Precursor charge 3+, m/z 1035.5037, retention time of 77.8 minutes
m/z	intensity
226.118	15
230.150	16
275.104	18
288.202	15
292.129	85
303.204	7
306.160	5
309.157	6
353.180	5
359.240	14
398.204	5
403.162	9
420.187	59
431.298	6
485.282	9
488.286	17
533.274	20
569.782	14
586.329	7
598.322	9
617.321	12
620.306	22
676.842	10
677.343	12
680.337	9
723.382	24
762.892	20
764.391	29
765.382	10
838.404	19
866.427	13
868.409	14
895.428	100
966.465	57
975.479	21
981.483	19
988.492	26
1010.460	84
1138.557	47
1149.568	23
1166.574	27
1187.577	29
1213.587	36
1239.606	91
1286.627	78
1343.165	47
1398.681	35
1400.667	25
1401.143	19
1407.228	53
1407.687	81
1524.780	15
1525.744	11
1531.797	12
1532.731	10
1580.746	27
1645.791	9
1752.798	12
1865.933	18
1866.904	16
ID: YQQLFEDIRGQSDTAITKDMFEEALR
Conf.: 99%
Mods: none
Elemental formula: C135H210N36O46S
Calculated monoisotopic mass: 3103.4921 Da
Error: -0.9 ppm
Matched intensity: 64%
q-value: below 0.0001
Order taken from the database: Y1-Q2, E6-D13, T14-A15, L25-R26
Peak assignments: 230.150 = internal TK | 275.104 = b2-NH3 | 288.202 = y2 | 292.129 = b2 | 359.240 = y3 | 403.162 = b3-NH3 | 420.187 = b3 | 488.286 = y4 | 533.274 = b4 | 569.782 = y9^2 | 617.321 = y5 | 620.306 = y10^2 | 676.842 = y11^2 | 677.343 = y11^2 M+1 | 680.337 = b5 | 762.892 = y13^2 | 764.391 = y6 | 868.409 = b15-NH3^2 | 895.428 = y7 | 975.479 = b17-NH3^2 | 1010.460 = y8 | 1138.557 = y9 | 1239.606 = y10 | 1286.627 = y22^2 | 1343.165 = y23^2 | 1398.681 = y24-NH3^2 | 1400.667 = b24-NH3^2 | 1524.780 = y13 | 1580.746 = b13 | 1752.798 = b15 | 1865.933 = b16

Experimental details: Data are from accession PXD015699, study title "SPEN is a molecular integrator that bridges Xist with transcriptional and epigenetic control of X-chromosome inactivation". The sample was prepared from Mus musculus. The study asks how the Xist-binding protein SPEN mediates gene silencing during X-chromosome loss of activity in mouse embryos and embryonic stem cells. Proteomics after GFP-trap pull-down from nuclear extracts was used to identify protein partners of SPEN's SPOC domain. Peptides were produced with trypsin as the protease. The fragmentation method was HCD, and the measurements were made on Q Exactive HF-X.